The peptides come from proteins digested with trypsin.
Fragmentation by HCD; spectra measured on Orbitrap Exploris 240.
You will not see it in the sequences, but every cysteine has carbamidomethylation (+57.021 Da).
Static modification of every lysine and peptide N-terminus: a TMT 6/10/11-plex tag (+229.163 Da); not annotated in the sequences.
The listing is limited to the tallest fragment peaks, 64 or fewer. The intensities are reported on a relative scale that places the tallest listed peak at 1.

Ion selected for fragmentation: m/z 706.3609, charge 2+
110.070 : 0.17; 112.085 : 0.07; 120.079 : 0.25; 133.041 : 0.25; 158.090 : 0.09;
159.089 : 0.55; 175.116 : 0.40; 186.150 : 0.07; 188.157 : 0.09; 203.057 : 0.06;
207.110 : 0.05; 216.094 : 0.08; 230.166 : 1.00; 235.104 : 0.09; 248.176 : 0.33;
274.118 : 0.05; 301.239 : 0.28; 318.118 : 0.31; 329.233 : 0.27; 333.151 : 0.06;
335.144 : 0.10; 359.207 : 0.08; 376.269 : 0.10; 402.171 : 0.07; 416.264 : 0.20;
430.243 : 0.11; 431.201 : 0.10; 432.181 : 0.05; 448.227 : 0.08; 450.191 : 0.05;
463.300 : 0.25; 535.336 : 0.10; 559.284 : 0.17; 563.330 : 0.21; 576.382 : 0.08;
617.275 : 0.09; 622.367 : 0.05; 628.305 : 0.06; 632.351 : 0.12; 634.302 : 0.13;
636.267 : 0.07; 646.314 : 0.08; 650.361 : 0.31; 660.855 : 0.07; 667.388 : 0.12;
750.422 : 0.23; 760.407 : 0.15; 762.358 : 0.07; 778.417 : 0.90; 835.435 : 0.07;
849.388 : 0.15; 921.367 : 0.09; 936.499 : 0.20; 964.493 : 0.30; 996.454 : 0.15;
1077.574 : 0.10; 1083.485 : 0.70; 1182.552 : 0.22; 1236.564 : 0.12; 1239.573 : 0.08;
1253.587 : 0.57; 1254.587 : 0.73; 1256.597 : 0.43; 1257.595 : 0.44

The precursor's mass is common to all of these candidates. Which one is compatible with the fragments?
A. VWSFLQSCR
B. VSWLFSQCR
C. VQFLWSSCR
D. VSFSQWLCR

D (VSFSQWLCR).

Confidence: 0.99
Marked peaks: {"175.116": "y1", "335.144": "y2", "448.227": "y3", "634.302": "y4", "762.358": "y5", "849.388": "y6", "996.454": "y7", "1083.485": "y8", "329.233": "b1", "416.264": "b2", "563.330": "b3", "650.361": "b4", "778.417": "b5", "964.493": "b6", "1077.574": "b7", "158.090": "y1-NH3", "318.118": "y2-NH3", "431.201": "y3-NH3", "617.275": "y4-NH3", "632.351": "b4-H2O", "760.407": "b5-H2O", "301.239": "a1", "535.336": "a3", "622.367": "a4", "750.422": "a5", "936.499": "a6", "207.110": "int SF-CO", "216.094": "int SQ", "235.104": "int SF", "274.118": "int LC", "402.171": "int SQW", "450.191": "int SFSQ", "112.085": "immonium R-NH3", "120.079": "immonium F", "133.041": "immonium C(cam)", "159.089": "immonium W", "230.166": "tag ion"}